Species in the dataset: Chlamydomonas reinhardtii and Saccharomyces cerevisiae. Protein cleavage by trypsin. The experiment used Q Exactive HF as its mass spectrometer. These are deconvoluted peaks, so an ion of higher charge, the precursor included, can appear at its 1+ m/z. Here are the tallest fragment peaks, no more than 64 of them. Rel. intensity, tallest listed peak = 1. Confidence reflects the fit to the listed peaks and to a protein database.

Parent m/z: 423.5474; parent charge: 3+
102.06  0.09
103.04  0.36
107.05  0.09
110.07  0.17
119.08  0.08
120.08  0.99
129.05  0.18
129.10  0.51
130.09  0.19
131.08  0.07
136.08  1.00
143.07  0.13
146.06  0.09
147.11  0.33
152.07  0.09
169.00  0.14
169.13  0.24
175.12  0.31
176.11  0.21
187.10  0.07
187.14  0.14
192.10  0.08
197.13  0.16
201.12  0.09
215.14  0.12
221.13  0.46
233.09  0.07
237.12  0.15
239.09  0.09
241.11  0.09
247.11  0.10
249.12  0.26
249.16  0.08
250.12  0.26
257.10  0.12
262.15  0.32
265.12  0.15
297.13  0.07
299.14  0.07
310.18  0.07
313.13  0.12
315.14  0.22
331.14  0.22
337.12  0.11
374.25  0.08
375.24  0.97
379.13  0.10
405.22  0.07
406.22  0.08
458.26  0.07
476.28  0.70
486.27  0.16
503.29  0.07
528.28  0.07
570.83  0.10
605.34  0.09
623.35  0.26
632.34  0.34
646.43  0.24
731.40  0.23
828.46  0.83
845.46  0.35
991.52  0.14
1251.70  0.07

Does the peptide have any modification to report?
Modifications to report: none.

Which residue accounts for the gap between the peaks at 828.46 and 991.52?
The separation is 163.06, consistent with tyrosine (Y) at residue mass 163.06.

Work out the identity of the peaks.
147.11: y_1 +K | 374.25: y_3 +AR | 503.29: y_4 +E | 632.34: y_5 +E | 731.40: y_6 +V | 828.46: y_7 +P | 991.52: y_8 +Y | 129.10: y_1-H2O | 130.09: y_1-NH3 | 486.27: y_4-NH3 | 406.22: y_7-NH3(2+) | 250.12: a_2 | 102.06: immonium E | 136.08: immonium Y

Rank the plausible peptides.
NYYPVEEARK (secure)

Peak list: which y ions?
y1, y3, y4, y5, y6, y7 and y8.

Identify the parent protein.
Ribonucleoside-diphosphate reductase large chain 1 (RNR1, P21524, Saccharomyces cerevisiae), residues 488 to 497.

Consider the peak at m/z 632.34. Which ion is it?
m/z 632.34 is assigned as y_5, that is, the last 5 residues (EEARK), charge 1+.

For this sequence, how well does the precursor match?
By calculation the m/z is 423.5472, which means an error of +0.5 ppm.